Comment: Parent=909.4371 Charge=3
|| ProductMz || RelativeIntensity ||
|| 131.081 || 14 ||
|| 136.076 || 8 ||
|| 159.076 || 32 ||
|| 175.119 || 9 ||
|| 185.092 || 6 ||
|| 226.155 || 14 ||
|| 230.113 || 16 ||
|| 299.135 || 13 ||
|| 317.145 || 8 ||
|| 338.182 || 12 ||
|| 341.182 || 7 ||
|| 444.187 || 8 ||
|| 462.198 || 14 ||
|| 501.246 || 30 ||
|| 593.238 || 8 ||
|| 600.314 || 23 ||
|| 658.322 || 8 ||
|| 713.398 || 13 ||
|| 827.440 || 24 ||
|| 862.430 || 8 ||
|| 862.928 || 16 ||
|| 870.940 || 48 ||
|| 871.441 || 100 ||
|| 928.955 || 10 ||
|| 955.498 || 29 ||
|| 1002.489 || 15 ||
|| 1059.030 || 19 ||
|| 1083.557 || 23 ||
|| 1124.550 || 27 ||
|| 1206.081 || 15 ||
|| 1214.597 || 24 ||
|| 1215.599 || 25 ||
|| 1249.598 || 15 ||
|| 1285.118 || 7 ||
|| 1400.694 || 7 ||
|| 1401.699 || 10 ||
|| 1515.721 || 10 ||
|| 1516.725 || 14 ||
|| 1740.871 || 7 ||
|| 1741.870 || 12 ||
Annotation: y1 = 175.12 | y2 = 338.18 | y3 = 501.25 | y4 = 600.31 | y5 = 713.40 | y6 = 827.44 | y7 = 955.50 | y8 = 1083.56 | y9 = 1214.60 | y11 = 1400.69 | y12 = 1515.72 | y14 = 1740.87 | y14^2 = 870.94 | b2 = 159.08 | b3 = 230.11 | b4 = 317.15 | y14-NH3^2 = 862.43 | b4-H2O = 299.14 | b5-H2O = 462.20 | b6-H2O = 593.24 | a2 = 131.08 | int PK = 226.16 | int DPK = 341.18 | int PKDSVM = 658.32 | Y immonium = 136.08 | y14-NH3^2 isotope = 862.93 | y14^2 isotope = 871.44 | y9 isotope = 1215.60 | y11 isotope = 1401.70 | y12 isotope = 1516.73 | y14 isotope = 1741.87
Ranked matches:
1. SAASYMLFDPKDSVMQQNLVYYR - firm
Mods: none
Calculated monoisotopic mass: 2725.2880 Da
Precursor mass error: +0.5 ppm
Backbone bonds with an ion: 15 of 22
Species: Homo sapiens

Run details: The specimen is from Homo sapiens. Experimental condition: strain: U2OS; material: cells; genotype: overexpression of TMEM55B-GFP; extract: GFP immunoprecipitation, gel bands. Protein cleavage by trypsin. Acquired on Orbitrap Fusion Lumos with HCD.